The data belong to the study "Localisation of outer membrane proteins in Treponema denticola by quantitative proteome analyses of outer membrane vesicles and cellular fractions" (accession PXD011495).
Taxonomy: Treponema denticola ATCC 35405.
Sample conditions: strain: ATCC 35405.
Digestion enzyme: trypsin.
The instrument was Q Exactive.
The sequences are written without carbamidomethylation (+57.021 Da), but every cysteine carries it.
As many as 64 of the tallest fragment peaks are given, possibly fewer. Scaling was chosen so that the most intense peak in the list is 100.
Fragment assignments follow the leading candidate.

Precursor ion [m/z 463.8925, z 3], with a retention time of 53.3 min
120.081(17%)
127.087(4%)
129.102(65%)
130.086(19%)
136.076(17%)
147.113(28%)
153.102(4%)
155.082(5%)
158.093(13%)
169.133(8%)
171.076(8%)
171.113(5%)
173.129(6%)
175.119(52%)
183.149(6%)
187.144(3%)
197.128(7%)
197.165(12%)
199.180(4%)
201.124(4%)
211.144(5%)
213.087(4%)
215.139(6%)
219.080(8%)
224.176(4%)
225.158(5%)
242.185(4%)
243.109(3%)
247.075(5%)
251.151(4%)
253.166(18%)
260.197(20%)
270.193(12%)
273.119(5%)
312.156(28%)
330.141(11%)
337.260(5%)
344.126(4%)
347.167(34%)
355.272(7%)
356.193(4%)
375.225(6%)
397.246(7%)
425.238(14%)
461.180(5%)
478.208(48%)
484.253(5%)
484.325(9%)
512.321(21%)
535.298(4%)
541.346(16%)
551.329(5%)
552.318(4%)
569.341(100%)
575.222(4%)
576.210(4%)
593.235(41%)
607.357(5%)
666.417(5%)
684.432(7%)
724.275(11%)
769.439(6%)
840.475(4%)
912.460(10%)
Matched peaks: 175.119 [y1]; 347.167 [y3]; 478.208 [y4]; 593.235 [y5]; 724.275 [y6]; 270.193 [b2]; 512.321 [b4]; 569.341 [b5]; 912.460 [b8]; 158.093 [y1-NH3]; 273.119 [y2-NH3]; 330.141 [y3-NH3]; 461.180 [y4-NH3]; 575.222 [y5-H2O]; 576.210 [y5-NH3]; 253.166 [b2-NH3]; 127.087 [b2-NH3²⁺]; 551.329 [b5-H2O]; 552.318 [b5-NH3]; 484.325 [a4]; 541.346 [a5]; 155.082 [int(GP)]; 219.080 [int(MD-CO)]; 247.075 [int(MD)]; 344.126 [int(PMD)]
Possible peptides:
  LRIEGPMDMGDR | 0.99
Chemical formula: C56H96N18O19S2
Theoretical neutral mass: 1388.6541 Da
Precursor mass error: +1.2 ppm
Share of listed intensity explained: 54%
Backbone bonds with an ion: 8 of 11
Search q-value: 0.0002
Protein match: methylaspartate ammonia-lyase (TDE_2235, Q73KI3)
Protein positions: 270-281
Taxon: Treponema denticola